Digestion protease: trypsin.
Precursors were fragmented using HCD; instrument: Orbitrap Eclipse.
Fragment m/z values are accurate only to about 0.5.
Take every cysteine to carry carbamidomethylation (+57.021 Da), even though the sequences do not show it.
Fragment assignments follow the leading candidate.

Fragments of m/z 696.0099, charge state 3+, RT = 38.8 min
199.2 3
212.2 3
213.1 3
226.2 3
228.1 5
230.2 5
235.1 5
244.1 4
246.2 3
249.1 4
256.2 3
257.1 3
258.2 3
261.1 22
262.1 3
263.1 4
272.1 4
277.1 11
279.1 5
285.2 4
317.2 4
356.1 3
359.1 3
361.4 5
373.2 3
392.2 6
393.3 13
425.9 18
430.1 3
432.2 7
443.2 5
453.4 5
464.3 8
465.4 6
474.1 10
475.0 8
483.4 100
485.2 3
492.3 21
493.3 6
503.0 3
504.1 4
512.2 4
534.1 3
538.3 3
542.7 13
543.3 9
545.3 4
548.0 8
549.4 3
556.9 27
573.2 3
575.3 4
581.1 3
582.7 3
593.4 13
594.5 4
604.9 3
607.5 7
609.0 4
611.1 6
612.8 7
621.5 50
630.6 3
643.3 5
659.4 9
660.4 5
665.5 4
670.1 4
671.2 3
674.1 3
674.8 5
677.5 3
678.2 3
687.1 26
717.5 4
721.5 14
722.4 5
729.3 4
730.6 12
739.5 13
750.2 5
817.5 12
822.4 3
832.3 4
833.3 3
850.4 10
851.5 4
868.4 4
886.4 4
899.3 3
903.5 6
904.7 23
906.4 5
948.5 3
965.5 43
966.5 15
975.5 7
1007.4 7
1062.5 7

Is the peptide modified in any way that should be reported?
No, none to report.

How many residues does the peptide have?
It contains 22 residues.

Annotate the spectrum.
y2 +AR at 246.2 | y3 +A at 317.2 | y5 +LD at 545.3 | y6 +N at 659.4 | y7 +A at 730.6 | y8 +S at 817.5 | y9 +S at 904.7 | b3 +ASA at 230.2 | b8 at 739.5 | b7-H2O at 593.4 | b8-H2O at 721.5 | y6 M+1 at 660.4 | b8-H2O M+1 at 722.4

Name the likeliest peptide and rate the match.
1) ASAGPQVQPSTSASSANLDAAR (confidence 99%)